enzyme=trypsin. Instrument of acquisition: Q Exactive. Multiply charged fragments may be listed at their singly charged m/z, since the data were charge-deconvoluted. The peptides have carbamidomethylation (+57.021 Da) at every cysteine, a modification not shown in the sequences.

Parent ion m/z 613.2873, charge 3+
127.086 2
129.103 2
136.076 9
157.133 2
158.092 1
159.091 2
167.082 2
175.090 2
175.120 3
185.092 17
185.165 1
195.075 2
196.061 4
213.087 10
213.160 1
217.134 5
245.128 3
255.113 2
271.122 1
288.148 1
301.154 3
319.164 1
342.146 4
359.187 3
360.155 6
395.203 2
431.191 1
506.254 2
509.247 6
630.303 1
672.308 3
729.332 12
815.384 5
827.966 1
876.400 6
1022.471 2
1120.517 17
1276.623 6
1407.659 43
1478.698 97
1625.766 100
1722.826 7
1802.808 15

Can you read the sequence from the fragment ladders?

The precursor's neutral mass is 1836.840 Da, given m/z 613.2873 and charge 3+.

Beginning at water plus a proton (19.018), read the y ions from the C-terminus:
y1 175.120: +156.102 = R
y3 395.203: +220.083 = a gap that fits G + Y (order open)
y4 509.247: +114.044 = N
y5 672.308: +163.061 = Y
y6 729.332: +57.024 = G
y7 876.400: +147.068 = F
y9 1120.517: +244.117 = a gap that fits F + P, or L/I + M (order open)
y10 1276.623: +156.106 = R
y11 1407.659: +131.036 = M
y12 1478.698: +71.039 = A
y13 1625.766: +147.068 = F
y14 1722.826: +97.060 = P
What remains between the final y ion and the whole peptide (MH+)? 115.02 = D

b ions: N-terminus first, starting mass one proton (1.007):
b2 213.087: +212.080 = a gap that fits D + P (order open)
b3 360.155: +147.068 = F
b4 431.191: +71.036 = A
b ion 815.384: +384.193 = a gap (residues unknown)

Given the precursor mass, the b ion at 815.384 and the y ion at 1120.517 break bonds that are 97.05 apart: P
Given the precursor mass, the b ion at 815.384 and the y ion at 876.400 break bonds that are 147.07 apart: F

So far the sequence reads DPFAMRPFFGYN[220.083]R, with masses in place of the unread parts.

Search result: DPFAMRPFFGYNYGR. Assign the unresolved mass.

220.083 = YG (calculated 220.085)
Peptide mass: 1836.841 Da (calculated).

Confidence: very strong
Assigned peaks: 175.120 = y1; 395.203 = y3; 509.247 = y4; 672.308 = y5; 729.332 = y6; 876.400 = y7; 1120.517 = y9; 1276.623 = y10; 1407.659 = y11; 1478.698 = y12; 1625.766 = y13; 1722.826 = y14; 213.087 = b2; 360.155 = b3; 431.191 = b4; 815.384 = b7; 158.092 = y1-NH3; 630.303 = y10-NH3(2+); 195.075 = b2-H2O; 342.146 = b3-H2O; 185.092 = a2; 217.134 = internal PF-CO; 245.128 = internal PF; 288.148 = internal MR; 359.187 = internal AMR; 506.254 = internal FAMR; 136.076 = Y immonium